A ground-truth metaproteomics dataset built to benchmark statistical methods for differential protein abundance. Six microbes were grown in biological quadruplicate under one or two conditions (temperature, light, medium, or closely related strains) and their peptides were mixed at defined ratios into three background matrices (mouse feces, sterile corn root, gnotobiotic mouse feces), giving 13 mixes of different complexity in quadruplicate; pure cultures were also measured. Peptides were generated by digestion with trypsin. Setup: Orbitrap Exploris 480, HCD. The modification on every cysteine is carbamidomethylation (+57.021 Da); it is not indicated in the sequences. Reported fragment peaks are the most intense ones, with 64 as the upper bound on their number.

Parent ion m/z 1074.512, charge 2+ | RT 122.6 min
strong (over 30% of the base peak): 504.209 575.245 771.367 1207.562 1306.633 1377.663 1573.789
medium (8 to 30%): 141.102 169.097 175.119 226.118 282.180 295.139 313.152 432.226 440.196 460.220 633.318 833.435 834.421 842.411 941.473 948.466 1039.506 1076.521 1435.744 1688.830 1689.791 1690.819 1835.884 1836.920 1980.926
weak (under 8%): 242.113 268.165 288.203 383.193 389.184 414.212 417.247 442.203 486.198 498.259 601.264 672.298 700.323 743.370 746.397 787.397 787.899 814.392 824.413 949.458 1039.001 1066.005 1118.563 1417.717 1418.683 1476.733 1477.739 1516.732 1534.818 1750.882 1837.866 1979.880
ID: APGSFDPVAVMQDSLSEELR
Certainty: 99%
Calculated monoisotopic mass: 2147.0205 Da
Explained intensity: 81%
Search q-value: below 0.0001
Precursor neutral mass: 2147.009 Da
Order not fixed by the main ion series: S16-E17
Peak annotations: 1573.789 -> y14, 575.245 -> b6, 1207.562 -> y10, 1377.663 -> y12, 1306.633 -> y11, 504.209 -> int. PGSFD, 771.367 -> b8, 833.435 -> y7, 1076.521 -> y9, 1688.830 -> y15, 842.411 -> b9, 941.473 -> b10, 141.102 -> a2, 1039.506 -> y19²⁺ iso1, 633.318 -> y5, 313.152 -> b4, 175.119 -> y1, 948.466 -> y8, 432.226 -> a5, 226.118 -> b3, 169.097 -> b2, 460.220 -> b5, 1835.884 -> y16, 295.139 -> b4-H2O, 1039.001 -> y19²⁺, 417.247 -> y3, 1477.739 -> y13 iso1, 787.899 -> y14²⁺ iso1, 1476.733 -> y13, 442.203 -> b5-H2O, 288.203 -> y2, 746.397 -> y6, 389.184 -> int. PGSF, 743.370 -> a8, 672.298 -> b7, 1066.005 -> prec-NH3²⁺, 787.397 -> y14²⁺, 601.264 -> int. PGSFDP, 268.165 -> int. PVA, 383.193 -> int. DPVA, 242.113 -> int. PGS